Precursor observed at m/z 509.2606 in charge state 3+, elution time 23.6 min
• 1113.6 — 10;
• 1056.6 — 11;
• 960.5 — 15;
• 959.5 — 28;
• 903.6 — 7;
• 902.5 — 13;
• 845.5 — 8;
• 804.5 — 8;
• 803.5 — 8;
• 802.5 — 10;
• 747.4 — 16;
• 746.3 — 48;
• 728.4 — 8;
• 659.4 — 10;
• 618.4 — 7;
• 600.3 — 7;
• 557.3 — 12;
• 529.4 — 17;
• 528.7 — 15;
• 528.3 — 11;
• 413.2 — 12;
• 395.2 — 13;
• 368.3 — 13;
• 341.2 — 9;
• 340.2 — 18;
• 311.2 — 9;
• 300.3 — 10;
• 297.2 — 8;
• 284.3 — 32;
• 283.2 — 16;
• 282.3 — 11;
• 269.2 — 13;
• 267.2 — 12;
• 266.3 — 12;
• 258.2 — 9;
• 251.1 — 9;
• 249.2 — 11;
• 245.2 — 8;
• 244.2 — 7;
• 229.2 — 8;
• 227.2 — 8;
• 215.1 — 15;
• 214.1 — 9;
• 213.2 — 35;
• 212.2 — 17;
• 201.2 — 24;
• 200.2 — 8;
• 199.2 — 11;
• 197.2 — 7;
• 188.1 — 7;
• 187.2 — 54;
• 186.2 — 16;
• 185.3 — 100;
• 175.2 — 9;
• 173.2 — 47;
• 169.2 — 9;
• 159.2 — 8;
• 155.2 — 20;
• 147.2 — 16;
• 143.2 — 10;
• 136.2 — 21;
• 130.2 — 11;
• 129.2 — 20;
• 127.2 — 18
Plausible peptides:
1. IVSLGPGGVSMDEHK - 99%
Modified residues: none | Chemical formula: C65H108N18O22S | Calculated mass: 1524.7606 Da | Precursor error: -0.4 ppm | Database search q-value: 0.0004 | From protein: Surfeit locus protein 4 homolog (552234, A0A7M7RBK1) | Specificity: one end was not made by the enzyme | Order not shown by the fragments: I1-V2, L4-G5
Interpreted peaks:
- 185.3: a2
- 746.3: y6
- 213.2: b2
- 284.3: y2
- 959.5: y9
- 129.2: y1-H2O
- 747.4: y6+i
- 147.2: y1
- 960.5: y9+i
- 528.7: y10^2
- 395.2: y3-H2O or b4-H2O
- 902.5: y8
- 266.3: y2-H2O
- 413.2: y3
- 557.3: y11^2 or b12^2
- 528.3: y4
- 1056.6: y10
- 300.3: b3
- 659.4: y5
- 1113.6: y11 or b12
- 845.5: y7
- 728.4: y6-H2O
- 903.6: y8+i

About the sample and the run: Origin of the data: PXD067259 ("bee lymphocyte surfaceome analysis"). Sample origin: Apis mellifera. Experimental condition: material: hemocytes; extract: cell-surface tryptic shaving peptides. The proteins underwent trypsin digestion. Setup: Orbitrap Exploris 240, HCD. Fragments were measured at unit resolution, so match them within 0.5 m/z.